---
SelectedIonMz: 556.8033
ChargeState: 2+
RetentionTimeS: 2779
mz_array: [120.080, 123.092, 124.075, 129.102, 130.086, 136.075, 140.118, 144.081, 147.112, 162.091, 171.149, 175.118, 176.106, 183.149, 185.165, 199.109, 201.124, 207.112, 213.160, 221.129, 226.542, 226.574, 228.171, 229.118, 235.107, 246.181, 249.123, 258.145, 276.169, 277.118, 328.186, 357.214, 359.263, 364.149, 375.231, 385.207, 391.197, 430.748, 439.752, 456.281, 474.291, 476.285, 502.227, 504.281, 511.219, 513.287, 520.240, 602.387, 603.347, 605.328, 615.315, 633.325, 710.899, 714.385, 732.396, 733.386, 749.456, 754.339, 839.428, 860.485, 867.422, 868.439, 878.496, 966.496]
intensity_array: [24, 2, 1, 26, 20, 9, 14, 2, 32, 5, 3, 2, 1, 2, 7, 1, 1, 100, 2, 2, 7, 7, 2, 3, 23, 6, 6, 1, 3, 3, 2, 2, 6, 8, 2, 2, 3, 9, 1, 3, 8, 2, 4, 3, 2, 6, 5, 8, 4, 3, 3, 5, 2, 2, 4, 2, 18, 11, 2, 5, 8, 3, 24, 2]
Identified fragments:
147.112: y1 +K
246.181: y2 +V
359.263: y3 +I
474.291: y4 +D
602.387: y5 +K
749.456: y6 +F
375.231: y6^2
878.496: y7 +E
439.752: y7^2
513.287: y8^2 +F
235.107: b2 +SF
364.149: b3 +E
511.219: b4 +F
754.339: b6 +KD
867.422: b7 +I
966.496: b8 +V
129.102: y1-H2O
130.086: y1-NH3
228.171: y2-H2O
456.281: y4-H2O
860.485: y7-H2O
430.748: y7-H2O^2
504.281: y8-H2O^2
207.112: a2
839.428: a7
185.165: int. IV-CO
201.124: int. DI-CO
213.160: int. IV
229.118: int. DI
249.123: int. FE-CO
276.169: int. FK
277.118: int. FE
328.186: int. DIV
357.214: int. KDI
391.197: int. FKD
520.240: int. EFKD
120.080: imm F
Assignment: SFEFKDIVK (99%)
Modified residues: none
Matched intensity: 81%
Cleavages seen: 8 of 8
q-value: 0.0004
Measured neutral mass: 1111.592 Da
Order taken from the database: none

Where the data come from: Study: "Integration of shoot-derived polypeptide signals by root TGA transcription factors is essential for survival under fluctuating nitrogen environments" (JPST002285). Organism: Arabidopsis thaliana. Digested with trypsin. Fragmentation: HCD; instrument: Orbitrap Exploris 480.